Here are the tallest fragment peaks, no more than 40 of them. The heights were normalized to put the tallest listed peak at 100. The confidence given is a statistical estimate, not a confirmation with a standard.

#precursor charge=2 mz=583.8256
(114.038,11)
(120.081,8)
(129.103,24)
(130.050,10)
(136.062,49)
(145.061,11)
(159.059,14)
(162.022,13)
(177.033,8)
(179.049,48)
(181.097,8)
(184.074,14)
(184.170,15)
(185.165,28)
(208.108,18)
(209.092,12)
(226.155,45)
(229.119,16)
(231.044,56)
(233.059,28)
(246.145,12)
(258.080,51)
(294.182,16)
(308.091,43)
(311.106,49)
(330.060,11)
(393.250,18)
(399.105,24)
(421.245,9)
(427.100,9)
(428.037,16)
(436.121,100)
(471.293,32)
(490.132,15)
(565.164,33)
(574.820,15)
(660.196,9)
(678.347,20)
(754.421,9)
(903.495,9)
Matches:
* QPLVEEPKNL (0.60)
Neutral mass: 1165.637 Da
Peak assignments: 246.145 y2; 471.293 y4; 229.119 y2-NH3; 208.108 b2-H2O; 209.092 b2-NH3; 421.245 b4-NH3; 678.347 b6-H2O; 903.495 b8-H2O; 574.820 precursor-H2O^2

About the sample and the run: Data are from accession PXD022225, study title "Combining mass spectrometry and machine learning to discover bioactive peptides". The specimen is from Mus musculus. Experimental condition: material: liver; strain: C57BL/KS; genotype: Lepr db/+; health: lean control; time: age 15 weeks. Protease digestion: not performed. The fragmentation method was HCD.